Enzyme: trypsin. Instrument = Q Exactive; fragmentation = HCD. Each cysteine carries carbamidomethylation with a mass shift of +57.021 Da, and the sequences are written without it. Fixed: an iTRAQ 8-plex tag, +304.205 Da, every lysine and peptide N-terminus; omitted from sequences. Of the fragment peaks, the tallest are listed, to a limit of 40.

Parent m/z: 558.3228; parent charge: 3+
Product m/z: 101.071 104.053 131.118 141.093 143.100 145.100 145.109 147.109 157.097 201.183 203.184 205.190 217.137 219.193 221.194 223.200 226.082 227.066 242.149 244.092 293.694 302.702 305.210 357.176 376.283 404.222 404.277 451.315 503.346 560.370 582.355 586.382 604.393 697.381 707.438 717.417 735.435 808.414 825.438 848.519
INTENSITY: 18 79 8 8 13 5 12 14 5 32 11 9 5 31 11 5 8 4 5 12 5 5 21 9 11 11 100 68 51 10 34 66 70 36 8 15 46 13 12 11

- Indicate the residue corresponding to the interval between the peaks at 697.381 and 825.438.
  With a residue mass of 128.059, glutamine (Q) matches the gap of 128.057.

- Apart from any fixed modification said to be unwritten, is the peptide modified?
  No.

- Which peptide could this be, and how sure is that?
  VVTMLQDMK 99%

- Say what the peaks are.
  101.071: imm Q, 104.053: imm M, 242.149: internal LQ, 244.092: internal QD, 305.210: tag ion, 357.176: internal LQD, 376.283: a1, 404.222: y4-H2O 2+, 404.277: b1, 451.315: y1, 503.346: b2, 582.355: y2, 586.382: b3-H2O, 604.393: b3, 697.381: y3, 707.438: a4, 717.417: b4-H2O, 735.435: b4, 808.414: y4-NH3, 825.438: y4, 848.519: b5

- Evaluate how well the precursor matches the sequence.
  Expected m/z 558.3244; deviation -2.8 ppm.

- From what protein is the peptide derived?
  Uncharacterized protein (PCOR1329_LOCUS78431, A0ABN9XSH0, Prorocentrum cordatum), residues 36 to 44.

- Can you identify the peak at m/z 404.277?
  That's b1 at m/z 404.277, in other words the first residue (V), charge 1+.

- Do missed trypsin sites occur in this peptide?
  Missed sites: 0.